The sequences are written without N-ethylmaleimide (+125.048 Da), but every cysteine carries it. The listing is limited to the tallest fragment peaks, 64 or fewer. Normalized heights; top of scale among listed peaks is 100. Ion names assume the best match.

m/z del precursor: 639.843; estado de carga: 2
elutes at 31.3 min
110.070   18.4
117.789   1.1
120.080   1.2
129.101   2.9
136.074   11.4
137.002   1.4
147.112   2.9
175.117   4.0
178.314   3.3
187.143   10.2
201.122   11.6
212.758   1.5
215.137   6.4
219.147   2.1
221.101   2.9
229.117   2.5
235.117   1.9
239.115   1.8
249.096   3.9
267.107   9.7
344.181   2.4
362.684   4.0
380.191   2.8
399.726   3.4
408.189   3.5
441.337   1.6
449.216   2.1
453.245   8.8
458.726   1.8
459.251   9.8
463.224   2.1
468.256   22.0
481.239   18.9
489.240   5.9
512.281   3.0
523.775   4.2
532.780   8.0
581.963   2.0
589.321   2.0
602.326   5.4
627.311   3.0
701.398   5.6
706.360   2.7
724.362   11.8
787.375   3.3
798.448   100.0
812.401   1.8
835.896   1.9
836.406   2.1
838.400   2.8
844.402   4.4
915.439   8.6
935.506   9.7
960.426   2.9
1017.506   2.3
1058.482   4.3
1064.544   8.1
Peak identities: 798.448 is y7; 468.256 is y8^2+; 481.239 is b4; 110.070 is imm. H; 187.143 is a2; 459.251 is y8-H2O^2+; 267.107 is internal EH; 935.506 is y8; 453.245 is a4; 1064.544 is y9; 532.780 is y9^2+; 215.137 is b2; 489.240 is y4; 701.398 is y6; 602.326 is y5; 523.775 is y9-H2O^2+; 175.117 is y1; 249.096 is internal EH-H2O; 399.726 is y7^2+; 380.191 is internal LEH; 344.181 is b3; 463.224 is b4-H2O; 589.321 is y10^2+; 235.117 is internal HP; 239.115 is internal EH-CO
Plausible peptides:
- TLEHPVLGQER (0.99)
Monoisotopic mass: 1277.6728 Da; Bond coverage: 8 of 10
Probable second peptide in the scan: DLSRPM(+15.99)AAGYNPDHVEK/3 at m/z 639.30, with 147.112 is y1; 229.117 is b2; 512.281 is y4; 627.311 is y5; 724.362 is y6; 787.375 is b7; 838.400 is y7; 915.439 is b9; 1058.482 is y9

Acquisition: Organisms in this study: Yarrowia lipolytica and Rhodotorula toruloides. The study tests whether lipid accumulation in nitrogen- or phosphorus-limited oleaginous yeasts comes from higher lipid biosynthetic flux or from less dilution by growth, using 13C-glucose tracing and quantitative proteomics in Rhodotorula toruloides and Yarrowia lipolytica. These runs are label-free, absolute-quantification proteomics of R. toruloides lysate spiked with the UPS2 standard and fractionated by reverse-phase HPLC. Sample conditions: strain: IFO0880; material: cells; method: label-free data-dependent acquisition, Orbitrap Fusion Lumos. The peptides result from digestion with trypsin. Fragmentation = HCD.